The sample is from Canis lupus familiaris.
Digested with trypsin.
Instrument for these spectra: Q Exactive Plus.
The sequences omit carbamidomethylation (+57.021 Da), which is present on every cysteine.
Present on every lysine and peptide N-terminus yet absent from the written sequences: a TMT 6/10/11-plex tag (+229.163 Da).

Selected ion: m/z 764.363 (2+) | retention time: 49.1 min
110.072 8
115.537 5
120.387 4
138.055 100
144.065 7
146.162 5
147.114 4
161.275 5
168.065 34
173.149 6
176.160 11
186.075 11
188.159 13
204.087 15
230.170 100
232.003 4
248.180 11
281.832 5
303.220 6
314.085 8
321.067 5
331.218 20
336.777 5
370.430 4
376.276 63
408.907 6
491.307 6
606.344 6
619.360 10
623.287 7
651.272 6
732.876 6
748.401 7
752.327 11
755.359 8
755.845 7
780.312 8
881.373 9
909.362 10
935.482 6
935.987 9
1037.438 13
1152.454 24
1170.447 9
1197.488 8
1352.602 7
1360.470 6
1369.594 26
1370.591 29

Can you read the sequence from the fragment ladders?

The 2+ precursor ion, m/z 764.363, has neutral mass 1526.711 Da.

y-ion ladder, read starting at the C-terminus, from H2O plus a proton (19.018):
y1 376.276: +357.258 = K(+229.16)
y2 491.307: +115.031 = D
y3 619.360: +128.053 = Q
y4 748.401: +129.041 = E
y(n) 1197.488: +449.087 = a gap, not read here
The gap from the last y ion to the whole peptide (MH+) is 330.23, which corresponds to T with the terminal +229.16

The b series goes from the N-terminus, and its starting value is a proton (1.007):
b1 331.218: +330.211 = T with the terminal +229.16
b3 651.272: +320.054 = maybe C(+57.02) + C(+57.02)
b4 780.312: +129.040 = E
b5 909.362: +129.050 = E
b6 1037.438: +128.076 = Q
b7 1152.454: +115.016 = D
From the end of the b ladder to the whole peptide (MH+, less water): 357.25 = K(+229.16)

Result: T<gap 320.054>EEQDK, incomplete where a mass is shown.

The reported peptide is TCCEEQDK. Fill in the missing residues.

320.054 Da is C[Carbamidomethyl]C[Carbamidomethyl], whose residues add up to 320.061.
The whole peptide comes to 1526.711 Da, against 1526.711 measured.

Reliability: 99%
Matched peaks: y1 376.276; y2 491.307; y3 619.360; y4 748.401; y7 1197.488; b1 331.218; b3 651.272; b4 780.312; b5 909.362; b6 1037.438; b7 1152.454; a1 303.220; a3 623.287; a4 752.327; a5 881.373; parent-18^2+ 755.359; parent-17^2+ 755.845; intact tag 230.170